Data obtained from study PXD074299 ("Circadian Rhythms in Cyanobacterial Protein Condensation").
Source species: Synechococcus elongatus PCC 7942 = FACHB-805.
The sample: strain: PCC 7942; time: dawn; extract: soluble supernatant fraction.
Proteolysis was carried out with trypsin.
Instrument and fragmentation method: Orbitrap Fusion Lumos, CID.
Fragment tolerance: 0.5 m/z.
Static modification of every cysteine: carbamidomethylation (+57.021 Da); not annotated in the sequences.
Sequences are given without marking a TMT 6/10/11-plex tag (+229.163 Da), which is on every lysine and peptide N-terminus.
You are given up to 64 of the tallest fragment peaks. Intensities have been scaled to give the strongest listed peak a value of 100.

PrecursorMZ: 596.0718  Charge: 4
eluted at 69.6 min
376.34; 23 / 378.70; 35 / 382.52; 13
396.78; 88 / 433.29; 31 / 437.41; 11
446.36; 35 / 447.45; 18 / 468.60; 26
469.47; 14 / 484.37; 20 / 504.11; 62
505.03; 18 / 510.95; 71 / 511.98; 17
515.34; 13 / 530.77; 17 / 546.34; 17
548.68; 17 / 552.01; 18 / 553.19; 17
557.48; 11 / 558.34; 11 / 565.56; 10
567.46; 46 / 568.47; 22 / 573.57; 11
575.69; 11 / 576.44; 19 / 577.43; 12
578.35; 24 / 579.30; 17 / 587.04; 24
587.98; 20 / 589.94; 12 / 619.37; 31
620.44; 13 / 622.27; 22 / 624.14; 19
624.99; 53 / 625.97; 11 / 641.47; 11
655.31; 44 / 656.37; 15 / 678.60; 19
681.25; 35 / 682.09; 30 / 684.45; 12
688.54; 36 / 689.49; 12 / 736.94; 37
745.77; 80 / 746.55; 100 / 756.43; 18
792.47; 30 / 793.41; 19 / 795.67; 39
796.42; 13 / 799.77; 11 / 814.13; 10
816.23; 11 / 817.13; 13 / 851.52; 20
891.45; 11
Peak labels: 376.34 = y1 +K, 619.37 = y3 +DQ, 756.43 = y4 +H, 624.99 = y8^2, 681.25 = y9^2 +I, 745.77 = y10^2 +E, 795.67 = y11^2 +V, 655.31 = b3 +FYD, 792.47 = b4 +H, 396.78 = b4^2, 891.45 = b5 +V, 446.36 = b5^2, 510.95 = b6^2 +E, 567.46 = b7^2 +I, 624.14 = b8^2 +L, 688.54 = b9^2 +E, 504.11 = y2 or y6^2, 620.44 = y3+i, 656.37 = b3+i, 793.41 = b4+i
Possible sequences:
* FYDHVEILELHHDQK | confident, 99%
Modifications: only the fixed ones
Precursor error: -0.0 ppm
Matched intensity: 48%
Bond coverage: 10 of 14
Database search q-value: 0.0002